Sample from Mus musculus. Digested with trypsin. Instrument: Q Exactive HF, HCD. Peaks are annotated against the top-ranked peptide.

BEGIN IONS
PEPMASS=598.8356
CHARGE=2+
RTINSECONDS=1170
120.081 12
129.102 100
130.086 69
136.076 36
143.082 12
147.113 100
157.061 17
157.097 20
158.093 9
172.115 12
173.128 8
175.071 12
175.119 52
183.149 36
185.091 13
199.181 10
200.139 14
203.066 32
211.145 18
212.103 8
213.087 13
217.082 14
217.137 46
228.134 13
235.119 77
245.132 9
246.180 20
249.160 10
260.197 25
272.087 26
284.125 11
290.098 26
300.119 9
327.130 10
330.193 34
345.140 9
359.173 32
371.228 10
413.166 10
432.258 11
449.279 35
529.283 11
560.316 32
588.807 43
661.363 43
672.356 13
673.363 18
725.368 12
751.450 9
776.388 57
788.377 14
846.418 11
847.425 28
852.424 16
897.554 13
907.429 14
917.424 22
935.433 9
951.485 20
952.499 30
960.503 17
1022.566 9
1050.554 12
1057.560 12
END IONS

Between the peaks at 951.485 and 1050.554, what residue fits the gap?
A difference of 99.069 is observed; it matches valine (V), residue mass 99.068.

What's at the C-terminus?
Lysine, symbol K.

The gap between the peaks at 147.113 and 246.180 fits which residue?
The spacing of 99.067 matches valine (V), whose residue mass is 99.068.

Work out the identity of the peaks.
ion	m/z
y1-H2O	129.102
y1-NH3	130.086
y1	147.113
a2	157.097
b2	185.091
y2	246.180
b3	300.119
y8²⁺	449.279
b8	852.424
y8	897.554
b9	951.485
a10	1022.566
b10	1050.554

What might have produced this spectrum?
SPDPIRGEVVK (98%)